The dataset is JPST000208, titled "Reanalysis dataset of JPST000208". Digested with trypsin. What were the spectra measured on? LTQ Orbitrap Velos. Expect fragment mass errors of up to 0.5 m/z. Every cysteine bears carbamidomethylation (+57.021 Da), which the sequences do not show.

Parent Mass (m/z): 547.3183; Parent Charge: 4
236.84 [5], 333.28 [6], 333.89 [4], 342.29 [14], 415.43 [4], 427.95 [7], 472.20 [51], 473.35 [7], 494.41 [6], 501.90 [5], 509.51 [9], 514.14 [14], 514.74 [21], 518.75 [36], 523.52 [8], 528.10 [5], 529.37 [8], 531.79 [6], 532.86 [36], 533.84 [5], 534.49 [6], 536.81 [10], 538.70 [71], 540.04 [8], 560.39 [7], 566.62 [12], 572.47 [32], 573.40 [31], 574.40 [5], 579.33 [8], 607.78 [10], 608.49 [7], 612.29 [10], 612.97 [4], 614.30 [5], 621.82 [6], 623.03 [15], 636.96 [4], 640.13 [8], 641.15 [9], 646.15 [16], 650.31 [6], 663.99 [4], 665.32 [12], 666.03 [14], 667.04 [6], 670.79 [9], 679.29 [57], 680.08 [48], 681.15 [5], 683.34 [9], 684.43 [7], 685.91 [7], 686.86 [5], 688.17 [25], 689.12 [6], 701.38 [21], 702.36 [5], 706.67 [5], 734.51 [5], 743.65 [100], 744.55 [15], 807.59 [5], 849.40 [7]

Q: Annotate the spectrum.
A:
m/z 472.20: y4+
m/z 701.38: y6+
m/z 514.14: b9++
m/z 579.33: b10++
m/z 623.03: b11++
m/z 679.29: b12++
m/z 743.65: b13++
m/z 807.59: b14++
m/z 538.70: b14+++
m/z 683.34: y6-H2O+
m/z 473.35: y4+ isotope
m/z 702.36: y6+ isotope

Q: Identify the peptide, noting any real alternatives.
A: DVSRLRSVLMSLKQTPLSR
Confidence: 0.99
Other contenders: none close

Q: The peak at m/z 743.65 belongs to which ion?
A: The annotation at m/z 743.65 is b13++, which stands for the first 13 residues (DVSRLRSVLMSLK), charge 2+.

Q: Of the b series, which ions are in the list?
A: b9, b10, b11, b12, b13 and b14.

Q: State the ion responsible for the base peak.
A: The peak at m/z 743.65 is assigned to b13++, which represents the first 13 residues (DVSRLRSVLMSLK), charge 2+.

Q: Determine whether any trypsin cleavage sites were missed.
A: 3 skipped, after R4, R6 and K13.